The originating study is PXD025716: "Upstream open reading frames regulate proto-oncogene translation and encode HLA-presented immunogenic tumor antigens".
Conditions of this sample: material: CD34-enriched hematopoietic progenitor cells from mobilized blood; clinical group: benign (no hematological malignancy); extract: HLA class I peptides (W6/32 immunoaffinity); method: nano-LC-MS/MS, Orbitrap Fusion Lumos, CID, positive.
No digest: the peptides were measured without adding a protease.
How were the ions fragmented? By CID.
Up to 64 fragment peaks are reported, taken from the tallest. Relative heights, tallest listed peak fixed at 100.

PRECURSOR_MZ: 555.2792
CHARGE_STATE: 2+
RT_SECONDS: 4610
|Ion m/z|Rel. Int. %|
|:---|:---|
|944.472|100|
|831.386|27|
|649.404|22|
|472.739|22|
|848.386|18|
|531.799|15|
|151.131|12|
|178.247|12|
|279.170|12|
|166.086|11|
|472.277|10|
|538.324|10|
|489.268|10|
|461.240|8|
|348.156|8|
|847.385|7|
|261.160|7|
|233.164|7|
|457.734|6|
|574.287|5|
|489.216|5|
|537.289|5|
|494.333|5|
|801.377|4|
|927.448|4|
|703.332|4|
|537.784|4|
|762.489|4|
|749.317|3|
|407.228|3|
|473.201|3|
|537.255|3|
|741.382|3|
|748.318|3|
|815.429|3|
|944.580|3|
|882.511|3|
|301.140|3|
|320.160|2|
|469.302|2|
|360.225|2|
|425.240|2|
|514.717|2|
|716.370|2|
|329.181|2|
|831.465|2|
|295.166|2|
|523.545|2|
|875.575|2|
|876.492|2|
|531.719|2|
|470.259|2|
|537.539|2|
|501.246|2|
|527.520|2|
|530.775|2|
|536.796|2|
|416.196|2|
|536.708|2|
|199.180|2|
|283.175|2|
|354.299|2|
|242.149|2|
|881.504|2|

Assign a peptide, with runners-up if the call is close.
{"VPFTEEQLF": "very strong"}

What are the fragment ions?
{"166.086": "y1", "261.160": "y2-H2O", "279.170": "y2", "407.228": "y3", "574.287": "b5", "703.332": "b6", "831.386": "b7", "927.448": "b8-NH3", "944.472": "b8"}